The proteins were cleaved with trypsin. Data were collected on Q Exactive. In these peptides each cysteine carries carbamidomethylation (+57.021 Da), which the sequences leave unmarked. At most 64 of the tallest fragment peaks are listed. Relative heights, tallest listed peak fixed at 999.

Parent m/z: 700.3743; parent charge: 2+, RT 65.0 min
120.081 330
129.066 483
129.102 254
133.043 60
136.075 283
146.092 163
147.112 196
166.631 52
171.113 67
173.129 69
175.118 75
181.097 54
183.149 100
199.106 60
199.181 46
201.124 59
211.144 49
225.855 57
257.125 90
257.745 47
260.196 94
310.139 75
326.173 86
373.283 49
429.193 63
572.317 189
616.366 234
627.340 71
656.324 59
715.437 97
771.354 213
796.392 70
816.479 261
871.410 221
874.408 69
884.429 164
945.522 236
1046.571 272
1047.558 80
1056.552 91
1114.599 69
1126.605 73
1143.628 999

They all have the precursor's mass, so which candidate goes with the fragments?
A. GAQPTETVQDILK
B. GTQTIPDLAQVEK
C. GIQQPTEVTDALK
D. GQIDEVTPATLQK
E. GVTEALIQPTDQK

A, that is, GAQPTETVQDILK.

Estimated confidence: 99%
Fragment annotation: b2 (129.066); y1-H2O (129.102); y1 (147.112); int PT-CO (171.113); int TV-CO (173.129); int PT-H2O (181.097); int PT (199.106); int TV (201.124); b3 (257.125); y2 (260.196); y3 (373.283); y10++ (572.317); y5 (616.366); y11-H2O++ (627.340); int PTETVQ (656.324); y6 (715.437); y7 (816.479); y8 (945.522); y9 (1046.571); y10-NH3 (1126.605); y10 (1143.628)